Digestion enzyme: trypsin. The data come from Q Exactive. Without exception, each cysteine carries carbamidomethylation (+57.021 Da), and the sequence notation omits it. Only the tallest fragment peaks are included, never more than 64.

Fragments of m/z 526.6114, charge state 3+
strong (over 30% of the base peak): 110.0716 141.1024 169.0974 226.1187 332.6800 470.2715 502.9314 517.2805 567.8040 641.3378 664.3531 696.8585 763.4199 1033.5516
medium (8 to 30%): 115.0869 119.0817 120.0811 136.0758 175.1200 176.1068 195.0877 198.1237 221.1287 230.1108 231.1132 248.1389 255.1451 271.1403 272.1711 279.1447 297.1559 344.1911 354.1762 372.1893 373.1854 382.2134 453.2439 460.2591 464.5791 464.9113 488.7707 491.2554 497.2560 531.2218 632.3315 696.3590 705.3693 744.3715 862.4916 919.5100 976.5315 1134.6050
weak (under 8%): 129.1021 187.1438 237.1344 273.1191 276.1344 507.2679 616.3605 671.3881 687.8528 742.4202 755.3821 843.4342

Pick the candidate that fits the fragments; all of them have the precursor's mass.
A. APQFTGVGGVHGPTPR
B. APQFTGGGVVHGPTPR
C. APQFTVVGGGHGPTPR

Answer: B

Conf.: 99%
Marked peaks: 175.1200 [y1 +R], 272.1711 [y2 +P], 470.2715 [y4 +PT], 664.3531 [y6 +HG], 332.6800 [y6 2+], 763.4199 [y7 +V], 382.2134 [y7 2+], 862.4916 [y8 +V], 919.5100 [y9 +G], 460.2591 [y9 2+], 976.5315 [y10 +G], 488.7707 [y10 2+], 1033.5516 [y11 +G], 517.2805 [y11 2+], 1134.6050 [y12 +T], 567.8040 [y12 2+], 641.3378 [y13 2+ +F], 705.3693 [y14 2+ +Q], 502.9314 [y15 3+ +P], 169.0974 [b2 +AP], 297.1559 [b3 +Q], 255.1451 [y2-NH3], 453.2439 [y4-NH3], 632.3315 [y13-H2O 2+], 696.3590 [y14-H2O 2+], 696.8585 [y14-NH3 2+], 279.1447 [b3-H2O], 141.1024 [a2], 195.0877 [internal-HG], 198.1237 [internal-PQ-CO], 226.1187 [internal-PQ], 237.1344 [internal-VH], 248.1389 [internal-QF-CO], 271.1403 [internal-GGGV], 273.1191 [internal-TGGG], 276.1344 [internal-QF], 373.1854 [internal-PQF], 110.0716 [immonium H], 120.0811 [immonium F]